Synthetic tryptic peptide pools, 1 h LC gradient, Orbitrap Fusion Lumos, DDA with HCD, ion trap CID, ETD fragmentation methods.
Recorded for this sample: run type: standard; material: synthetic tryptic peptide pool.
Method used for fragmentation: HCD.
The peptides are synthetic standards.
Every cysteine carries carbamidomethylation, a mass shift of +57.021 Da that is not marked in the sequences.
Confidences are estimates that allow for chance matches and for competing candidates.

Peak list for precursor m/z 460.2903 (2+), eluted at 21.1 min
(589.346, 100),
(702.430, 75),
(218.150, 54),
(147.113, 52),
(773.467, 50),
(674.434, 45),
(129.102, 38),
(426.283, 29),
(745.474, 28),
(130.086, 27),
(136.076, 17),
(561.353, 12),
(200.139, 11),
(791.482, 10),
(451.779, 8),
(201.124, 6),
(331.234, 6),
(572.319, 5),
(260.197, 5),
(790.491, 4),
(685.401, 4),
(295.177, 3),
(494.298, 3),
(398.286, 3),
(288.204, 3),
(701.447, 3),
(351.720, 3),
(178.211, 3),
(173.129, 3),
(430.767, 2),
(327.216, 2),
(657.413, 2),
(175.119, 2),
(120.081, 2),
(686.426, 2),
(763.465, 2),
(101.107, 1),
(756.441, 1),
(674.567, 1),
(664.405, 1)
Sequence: RVAVYIAK
Reliability: 99%
Other contenders: none
Elemental formula: C43H74N12O10
Bonds covered: 7 of 7
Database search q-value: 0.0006
Neutral mass: 918.566 Da
Cleavage: one end was not made by the enzyme
Peak identities: 147.113 (y(1)), 218.150 (y(2)), 331.234 (y(3)), 494.298 (y(4)), 664.405 (y(6)), 763.465 (y(7)), 327.216 (b(3)), 426.283 (b(4)), 589.346 (b(5)), 295.177 (b(5)^2+), 702.430 (b(6)), 351.720 (b(6)^2+), 773.467 (b(7)), 129.102 (y(1)-H2O), 130.086 (y(1)-NH3), 200.139 (y(2)-H2O), 201.124 (y(2)-NH3), 572.319 (b(5)-NH3), 685.401 (b(6)-NH3), 756.441 (b(7)-NH3), 398.286 (a(4)), 561.353 (a(5)), 674.434 (a(6)), 745.474 (a(7)), 451.779 (precursor-NH3^2+), 101.107 (K immonium), 136.076 (Y immonium)